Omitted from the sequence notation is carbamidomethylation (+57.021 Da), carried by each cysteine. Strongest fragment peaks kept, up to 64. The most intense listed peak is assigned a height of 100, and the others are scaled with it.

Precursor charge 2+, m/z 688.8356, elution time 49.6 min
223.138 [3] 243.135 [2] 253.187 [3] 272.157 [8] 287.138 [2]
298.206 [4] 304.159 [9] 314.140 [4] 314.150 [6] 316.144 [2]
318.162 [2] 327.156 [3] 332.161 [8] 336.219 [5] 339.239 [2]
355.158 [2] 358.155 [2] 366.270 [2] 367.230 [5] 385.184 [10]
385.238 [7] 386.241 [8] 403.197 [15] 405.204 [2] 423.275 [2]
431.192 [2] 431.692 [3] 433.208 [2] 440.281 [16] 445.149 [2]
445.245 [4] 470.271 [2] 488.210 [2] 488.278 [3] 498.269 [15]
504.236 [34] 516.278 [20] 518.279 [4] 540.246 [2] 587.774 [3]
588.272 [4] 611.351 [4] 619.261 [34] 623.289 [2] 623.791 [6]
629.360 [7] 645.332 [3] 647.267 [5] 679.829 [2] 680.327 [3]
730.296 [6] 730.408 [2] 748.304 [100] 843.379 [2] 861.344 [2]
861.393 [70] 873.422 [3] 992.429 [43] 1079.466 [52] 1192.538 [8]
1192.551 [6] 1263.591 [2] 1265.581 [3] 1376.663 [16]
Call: IALSMIEDAEER
Certainty: 99%
Precursor mass error: -6.3 ppm | Share of listed intensity explained: 83% | Cleavages seen: 10 of 11 | Observed mass: 1375.657 Da | Residues the ladder does not order: E11-R12
Marked peaks: 748.304 = y6, 861.393 = y7, 1079.466 = y9, 992.429 = y8, 504.236 = y4, 619.261 = y5, 516.278 = b5, 1376.663 = precursor, 403.197 = int(ALSM), 498.269 = b5-H2O, 304.159 = y2, 272.157 = int(ALS), 332.161 = int(LSM), 629.360 = b6, 385.238 = b4, 314.150 = int(LSM-H2O), 730.296 = y6-H2O, 623.791 = y11-NH3 2+, 1192.551 = y10, 367.230 = b4-H2O, 298.206 = b3, 611.351 = b6-H2O, 588.272 = y10-NH3 2+, 445.245 = int(LSMI), 587.774 = y10-H2O 2+, 873.422 = b8, 680.327 = precursor-NH3 2+, 433.208 = y3, 445.149 = int(EDAE), 843.379 = y7-H2O, 540.246 = y9 2+, 1263.591 = y11, 623.289 = y11-H2O 2+, 679.829 = precursor-H2O 2+, 287.138 = y2-NH3, 488.210 = y8-NH3 2+, 431.192 = y7 2+

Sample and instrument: Digestion: trypsin.